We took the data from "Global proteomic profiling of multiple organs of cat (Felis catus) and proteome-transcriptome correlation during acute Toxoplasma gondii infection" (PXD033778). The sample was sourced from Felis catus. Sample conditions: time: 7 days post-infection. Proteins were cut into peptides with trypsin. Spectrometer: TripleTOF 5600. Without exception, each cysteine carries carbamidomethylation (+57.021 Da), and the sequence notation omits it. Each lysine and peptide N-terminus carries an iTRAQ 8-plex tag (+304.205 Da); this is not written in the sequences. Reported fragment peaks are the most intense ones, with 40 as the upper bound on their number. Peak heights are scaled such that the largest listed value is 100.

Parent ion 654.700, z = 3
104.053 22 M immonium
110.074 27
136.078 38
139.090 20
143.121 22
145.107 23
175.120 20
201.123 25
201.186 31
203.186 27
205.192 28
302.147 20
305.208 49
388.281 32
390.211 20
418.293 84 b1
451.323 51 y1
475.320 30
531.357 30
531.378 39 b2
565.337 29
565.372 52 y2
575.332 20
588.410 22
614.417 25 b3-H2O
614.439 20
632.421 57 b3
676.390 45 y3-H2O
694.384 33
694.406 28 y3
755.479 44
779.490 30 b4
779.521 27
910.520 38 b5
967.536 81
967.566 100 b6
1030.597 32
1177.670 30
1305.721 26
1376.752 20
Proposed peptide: LLTFMGMAVENK - confident
Elemental formula: C74[13C]14H148N20[15N]2O23S2 | Monoisotopic mass: 1961.0939 Da | Matched intensity: 41% | Bond coverage: 9 of 11 | From protein: Eukaryotic translation initiation factor 3 subunit M (EIF3M, A0ABI7XKE9) | Protein's organism: Felis catus